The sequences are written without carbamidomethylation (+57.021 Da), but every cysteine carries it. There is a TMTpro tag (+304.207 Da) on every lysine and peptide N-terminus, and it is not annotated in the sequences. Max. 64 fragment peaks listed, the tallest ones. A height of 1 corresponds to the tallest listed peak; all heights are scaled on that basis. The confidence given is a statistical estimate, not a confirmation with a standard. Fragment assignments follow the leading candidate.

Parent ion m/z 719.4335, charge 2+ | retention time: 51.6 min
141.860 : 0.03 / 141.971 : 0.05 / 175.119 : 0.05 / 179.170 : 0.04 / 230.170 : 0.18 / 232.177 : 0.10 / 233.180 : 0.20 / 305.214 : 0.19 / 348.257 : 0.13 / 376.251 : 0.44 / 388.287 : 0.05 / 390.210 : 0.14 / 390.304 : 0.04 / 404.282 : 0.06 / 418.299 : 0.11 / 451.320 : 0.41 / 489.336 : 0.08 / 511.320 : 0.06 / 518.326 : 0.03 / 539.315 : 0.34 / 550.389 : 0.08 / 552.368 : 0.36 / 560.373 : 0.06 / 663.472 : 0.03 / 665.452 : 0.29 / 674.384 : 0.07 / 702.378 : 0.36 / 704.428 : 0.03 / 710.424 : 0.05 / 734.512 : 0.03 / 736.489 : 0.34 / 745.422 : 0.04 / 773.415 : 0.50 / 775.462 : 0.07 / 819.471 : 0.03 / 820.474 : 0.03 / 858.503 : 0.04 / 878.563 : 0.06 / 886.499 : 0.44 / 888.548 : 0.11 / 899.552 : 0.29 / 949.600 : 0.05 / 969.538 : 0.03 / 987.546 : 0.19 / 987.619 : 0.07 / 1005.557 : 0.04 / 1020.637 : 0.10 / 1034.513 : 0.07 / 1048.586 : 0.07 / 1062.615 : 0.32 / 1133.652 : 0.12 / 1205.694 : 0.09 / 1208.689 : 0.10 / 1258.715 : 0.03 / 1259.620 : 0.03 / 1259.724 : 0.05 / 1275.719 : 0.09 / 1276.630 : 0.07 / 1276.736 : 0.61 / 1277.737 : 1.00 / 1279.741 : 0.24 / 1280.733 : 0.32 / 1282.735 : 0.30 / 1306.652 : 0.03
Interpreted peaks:
451.320 → y1
552.368 → y2
665.452 → y3
736.489 → y4
899.552 → y5
1062.615 → y6
376.251 → b1
539.315 → b2
702.378 → b3
773.415 → b4
886.499 → b5
987.546 → b6
969.538 → b6-H2O
348.257 → a1
511.320 → a2
674.384 → a3
745.422 → a4
858.503 → a5
710.424 → parent-H2O^2
305.214 → cleaved tag
Match: AYYALTK
Certainty: near certain
Modified residues: only the fixed ones
Elemental formula: C56[13C]14H110N10[15N]4O17
Theoretical neutral mass: 1436.8524 Da
Precursor mass error: +0.0 ppm
Explained intensity: 49%
Protein match: Cytoplasmic FMR1-interacting protein 2 (Cyfip2, Q5SQX6)
Protein positions: 674-680
Protein's organism: Mus musculus
Neutral mass: 1436.852 Da
Order not fixed by the main ion series: none

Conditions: The sample was prepared from Mus musculus. Conditions of this sample: extract: streptavidin-enriched biotinylated proteins; fraction: fraction 9. Protein cleavage by trypsin. MS2 fragmentation method: HCD.